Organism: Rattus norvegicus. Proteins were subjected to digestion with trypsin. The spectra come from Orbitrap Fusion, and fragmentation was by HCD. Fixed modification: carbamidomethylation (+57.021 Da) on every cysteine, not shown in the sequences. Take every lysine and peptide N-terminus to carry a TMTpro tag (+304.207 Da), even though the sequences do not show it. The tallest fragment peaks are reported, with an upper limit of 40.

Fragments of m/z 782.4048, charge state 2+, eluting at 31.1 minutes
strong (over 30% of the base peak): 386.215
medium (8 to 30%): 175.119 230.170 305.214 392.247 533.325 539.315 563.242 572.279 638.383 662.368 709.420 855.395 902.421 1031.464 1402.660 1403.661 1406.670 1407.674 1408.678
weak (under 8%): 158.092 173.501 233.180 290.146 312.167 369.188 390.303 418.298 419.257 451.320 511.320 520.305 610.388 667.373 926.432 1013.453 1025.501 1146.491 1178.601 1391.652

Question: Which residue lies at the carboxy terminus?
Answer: Arginine, symbol R.

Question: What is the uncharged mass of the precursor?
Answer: (m/z − 1.00728) × 2 = 1562.795 Da.

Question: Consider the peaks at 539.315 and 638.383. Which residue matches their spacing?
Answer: They sit 99.068 apart, and that matches valine (V) (residue mass 99.068).

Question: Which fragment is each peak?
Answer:
175.119  y1
386.215  y4
572.279  y6
855.395  y9
926.432  y10
1025.501  y11
392.247  b1
539.315  b2
638.383  b3
709.420  b4
1178.601  b9
158.092  y1-NH3
312.167  y3-NH3
369.188  y4-NH3
511.320  a2
610.388  a3
305.214  tag ion

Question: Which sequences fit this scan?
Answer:
#1 SFVAPGEADGPGR - 99%

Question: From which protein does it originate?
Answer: Centrosomal protein 170B (Cep170b, D4A1G8), residues 802 to 814; the same sequence is also encoded elsewhere (other genes: 1).